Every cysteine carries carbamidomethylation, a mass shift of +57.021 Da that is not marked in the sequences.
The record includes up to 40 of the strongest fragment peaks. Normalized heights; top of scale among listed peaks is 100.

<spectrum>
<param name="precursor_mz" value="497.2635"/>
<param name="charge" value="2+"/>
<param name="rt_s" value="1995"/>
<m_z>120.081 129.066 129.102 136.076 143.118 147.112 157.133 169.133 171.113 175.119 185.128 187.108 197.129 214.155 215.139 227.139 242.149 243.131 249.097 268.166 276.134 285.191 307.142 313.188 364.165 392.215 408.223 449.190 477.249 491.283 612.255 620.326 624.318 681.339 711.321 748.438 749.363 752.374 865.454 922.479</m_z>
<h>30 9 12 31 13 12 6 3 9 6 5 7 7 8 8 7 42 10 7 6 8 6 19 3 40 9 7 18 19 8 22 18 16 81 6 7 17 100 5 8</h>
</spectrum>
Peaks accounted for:
y1: 147.112
y2: 307.142
y3: 364.165
y4: 477.249
y5: 624.318
y6: 681.339
y7: 752.374
y8: 865.454
y9: 922.479
b2: 129.066
b3: 242.149
b4: 313.188
y1-H2O: 129.102
a3: 214.155
a4: 285.191
internal-GI-CO: 143.118
internal-IA-CO: 157.133
internal-GI: 171.113
internal-IA: 185.128
internal-AGF: 276.134
F immonium: 120.081
Likeliest peptide: AGIAGFIGCK
Confidence: 99%
Molecular formula: C44H72N12O12S
Mass error: +1.1 ppm
Neutral mass: 992.512 Da

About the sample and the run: For digestion, trypsin was used. The spectra were recorded with HCD fragmentation.